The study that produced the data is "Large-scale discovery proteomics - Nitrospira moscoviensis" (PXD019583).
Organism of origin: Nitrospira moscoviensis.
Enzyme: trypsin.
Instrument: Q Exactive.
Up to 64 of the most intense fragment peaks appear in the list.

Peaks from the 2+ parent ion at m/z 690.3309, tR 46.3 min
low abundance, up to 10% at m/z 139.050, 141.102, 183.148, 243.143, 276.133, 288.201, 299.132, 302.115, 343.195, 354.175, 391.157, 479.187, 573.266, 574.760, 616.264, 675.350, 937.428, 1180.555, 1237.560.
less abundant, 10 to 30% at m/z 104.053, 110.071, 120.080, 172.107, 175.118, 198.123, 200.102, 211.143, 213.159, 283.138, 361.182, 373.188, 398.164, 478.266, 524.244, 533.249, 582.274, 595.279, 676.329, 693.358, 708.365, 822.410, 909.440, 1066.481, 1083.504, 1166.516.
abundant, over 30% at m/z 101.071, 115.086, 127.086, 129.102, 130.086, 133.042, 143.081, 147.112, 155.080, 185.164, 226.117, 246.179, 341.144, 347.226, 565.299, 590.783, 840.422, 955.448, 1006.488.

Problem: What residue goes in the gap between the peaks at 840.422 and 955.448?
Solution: The residue matching the gap of 115.026 is aspartate (D), residue mass 115.027.

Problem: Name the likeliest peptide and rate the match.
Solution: AAGPQDFQSMTVK (99%)

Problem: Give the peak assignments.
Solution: 101.071 is imm Q; 104.053 is imm M; 115.086 is a2; 120.080 is imm F; 127.086 is internal GP-CO; 129.102 is y1-H2O; 130.086 is y1-NH3; 143.081 is b2; 147.112 is y1; 155.080 is internal GP; 172.107 is a3; 198.123 is internal PQ-CO; 200.102 is b3; 226.117 is internal PQ; 246.179 is y2; 276.133 is internal FQ; 283.138 is internal GPQ; 341.144 is internal PQD; 347.226 is y3; 354.175 is internal AGPQ; 391.157 is internal QDF; 398.164 is internal GPQD; 478.266 is y4; 533.249 is y9-H2O++; 565.299 is y5; 582.274 is y10-NH3++; 590.783 is y10++; 616.264 is internal PQDFQ; 675.350 is y6-H2O; 676.329 is y6-NH3; 693.358 is y6; 822.410 is y7-H2O; 840.422 is y7; 955.448 is y8; 1066.481 is y9-NH3; 1083.504 is y9; 1180.555 is y10

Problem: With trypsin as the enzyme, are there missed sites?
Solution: No site was missed.

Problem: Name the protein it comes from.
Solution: CBS domain-containing protein (NITMOv2_3859, A0A0K2GH30), residues 9 to 21.